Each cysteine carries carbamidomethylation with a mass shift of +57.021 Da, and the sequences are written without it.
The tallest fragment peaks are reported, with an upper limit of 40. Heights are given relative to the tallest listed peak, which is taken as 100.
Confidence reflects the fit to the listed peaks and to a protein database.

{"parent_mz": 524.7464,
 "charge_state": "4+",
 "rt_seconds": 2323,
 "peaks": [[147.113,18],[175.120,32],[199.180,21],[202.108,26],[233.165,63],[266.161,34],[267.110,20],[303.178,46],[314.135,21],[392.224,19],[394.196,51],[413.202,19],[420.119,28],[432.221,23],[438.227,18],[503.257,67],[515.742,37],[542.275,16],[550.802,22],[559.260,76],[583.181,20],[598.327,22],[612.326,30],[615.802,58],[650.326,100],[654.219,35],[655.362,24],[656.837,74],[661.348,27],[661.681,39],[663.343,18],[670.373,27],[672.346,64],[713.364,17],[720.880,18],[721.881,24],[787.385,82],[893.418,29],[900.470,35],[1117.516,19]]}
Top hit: CSGDYAVLISHDEEKGTSK - 0.99
Elemental formula: C87H138N24O34S | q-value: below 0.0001 | Protein match: Uncharacterized protein (Esi_0092_0010, D7G8U3) | Residues: 129-147
Marked peaks: y1 147.113, b4 420.119, y9++ 515.742, y10++ 559.260, b5 583.181, y11++ 615.802, b6 654.219, y12-H2O++ 663.343, y12++ 672.346, y13-NH3++ 713.364, y13++ 721.881, y8 893.418, y10 1117.516
Probably co-isolated: LFKEHKPDTVIHFAEQR (4+), giving y1 175.120, y2 303.178, y3 432.221, y4 503.257, y5 650.326, y6 787.385, y7 900.470

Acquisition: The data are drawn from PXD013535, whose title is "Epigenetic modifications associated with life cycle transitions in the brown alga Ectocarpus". The sample was obtained from Ectocarpus siliculosus. Experimental condition: strain: Ec32; material: histones from isolated nuclei; extract: acid-extracted histones, SDS-PAGE gel band, protease digest. Peptides were produced with trypsin as the protease. Acquired on Q Exactive HF-X with HCD.